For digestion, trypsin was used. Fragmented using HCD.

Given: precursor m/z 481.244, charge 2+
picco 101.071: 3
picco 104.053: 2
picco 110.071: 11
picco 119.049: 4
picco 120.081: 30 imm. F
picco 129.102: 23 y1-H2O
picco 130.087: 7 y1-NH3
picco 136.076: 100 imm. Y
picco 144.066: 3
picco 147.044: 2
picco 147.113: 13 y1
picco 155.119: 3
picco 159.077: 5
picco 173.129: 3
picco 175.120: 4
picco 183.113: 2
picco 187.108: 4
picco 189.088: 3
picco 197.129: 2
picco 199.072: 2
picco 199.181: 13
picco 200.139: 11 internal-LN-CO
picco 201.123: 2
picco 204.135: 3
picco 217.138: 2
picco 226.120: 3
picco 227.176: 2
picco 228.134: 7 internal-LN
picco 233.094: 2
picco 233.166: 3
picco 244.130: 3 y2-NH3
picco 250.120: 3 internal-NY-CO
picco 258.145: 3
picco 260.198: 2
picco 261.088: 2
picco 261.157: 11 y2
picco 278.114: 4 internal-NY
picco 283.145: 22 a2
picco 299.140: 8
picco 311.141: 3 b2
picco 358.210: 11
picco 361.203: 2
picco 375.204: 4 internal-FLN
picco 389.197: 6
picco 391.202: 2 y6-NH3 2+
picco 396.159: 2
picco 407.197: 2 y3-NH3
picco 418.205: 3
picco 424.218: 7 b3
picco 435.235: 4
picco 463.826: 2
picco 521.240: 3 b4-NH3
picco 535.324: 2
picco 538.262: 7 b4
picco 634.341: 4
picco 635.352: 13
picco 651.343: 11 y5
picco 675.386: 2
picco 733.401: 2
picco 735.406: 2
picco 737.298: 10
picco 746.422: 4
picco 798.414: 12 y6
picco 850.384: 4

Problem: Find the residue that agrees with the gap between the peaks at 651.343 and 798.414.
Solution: Subtraction gives 147.071, which matches the residue mass of phenylalanine (F) (147.068).

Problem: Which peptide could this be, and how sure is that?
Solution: YFLNYNK
Confidence in the match: 0.98
Competing matches: nothing close

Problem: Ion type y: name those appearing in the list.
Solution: y1, y2, y5 and y6.

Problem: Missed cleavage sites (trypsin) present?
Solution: Missed cleavages: none.

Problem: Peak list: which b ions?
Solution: b2, b3 and b4.